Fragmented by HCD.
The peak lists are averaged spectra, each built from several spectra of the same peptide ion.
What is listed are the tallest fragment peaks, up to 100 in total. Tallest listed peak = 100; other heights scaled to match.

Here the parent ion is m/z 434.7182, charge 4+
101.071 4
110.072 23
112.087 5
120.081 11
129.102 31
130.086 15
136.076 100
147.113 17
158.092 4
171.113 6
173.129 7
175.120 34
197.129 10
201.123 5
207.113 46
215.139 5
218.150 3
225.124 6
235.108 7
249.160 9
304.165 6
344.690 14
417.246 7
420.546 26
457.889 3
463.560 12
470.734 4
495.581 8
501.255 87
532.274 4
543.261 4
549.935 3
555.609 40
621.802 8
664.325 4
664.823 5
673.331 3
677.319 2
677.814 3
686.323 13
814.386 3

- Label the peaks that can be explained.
  Imm-H = 110.072, Imm-R-NH3 = 112.087, Imm-Y = 136.076, y1-NH3 = 158.092, y1 = 175.120, a2 = 207.113, b2 = 235.108, y2 = 304.165, y5²⁺ = 344.690, y3 = 417.246, y9³⁺ = 420.546, y10³⁺ = 463.560, y7²⁺ = 470.734, y11³⁺ = 501.255, y4 = 532.274, y12³⁺ = 555.609, y9-NH3²⁺ = 621.802, y10-NH3²⁺ = 686.323

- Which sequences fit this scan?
  AYIEYRHDRDIER (0.99)

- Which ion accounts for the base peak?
  What appears at m/z 136.076 is Imm-Y, namely the immonium ion of tyrosine.

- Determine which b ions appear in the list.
  b2.